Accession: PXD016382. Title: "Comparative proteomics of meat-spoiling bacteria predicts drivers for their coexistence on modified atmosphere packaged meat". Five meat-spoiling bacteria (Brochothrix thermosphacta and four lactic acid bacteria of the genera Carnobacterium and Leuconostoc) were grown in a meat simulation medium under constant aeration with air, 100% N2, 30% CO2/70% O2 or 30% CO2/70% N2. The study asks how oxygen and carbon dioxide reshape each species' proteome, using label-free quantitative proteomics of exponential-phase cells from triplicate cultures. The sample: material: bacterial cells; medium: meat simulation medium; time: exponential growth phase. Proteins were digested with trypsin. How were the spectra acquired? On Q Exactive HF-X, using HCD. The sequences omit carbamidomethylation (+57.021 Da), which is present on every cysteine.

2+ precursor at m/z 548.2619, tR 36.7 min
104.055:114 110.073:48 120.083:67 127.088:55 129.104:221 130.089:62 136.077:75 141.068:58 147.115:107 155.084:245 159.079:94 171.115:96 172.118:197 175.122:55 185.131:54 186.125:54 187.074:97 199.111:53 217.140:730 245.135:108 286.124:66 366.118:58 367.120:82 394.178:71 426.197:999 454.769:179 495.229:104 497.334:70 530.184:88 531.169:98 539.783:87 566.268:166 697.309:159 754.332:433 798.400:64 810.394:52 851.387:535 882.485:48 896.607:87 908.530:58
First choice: MIPGMATCSK
Confidence in the match: 0.99
Mods: only the fixed ones
Molecular formula: C44H78N12O14S3
Mass error: +15.5 ppm
Bond coverage: 7 of 9
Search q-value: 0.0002
Protein match: 1,4-dihydroxy-2-naphthoate octaprenyltransferase (menA, A0A1D2KUT6)
Protein positions: 278-287
Neutral mass: 1094.509 Da
Fragment matches:
104.06 → M immonium
127.09 → internal PG-CO
129.10 → y1-H2O+
130.09 → y1-NH3+
147.12 → y1+
155.08 → internal PG
217.14 → a2+
245.14 → b2+
286.12 → internal PGM
394.18 → y3+
426.20 → y8++
495.23 → y4+
566.27 → y5+
697.31 → y6+
754.33 → y7+
851.39 → y8+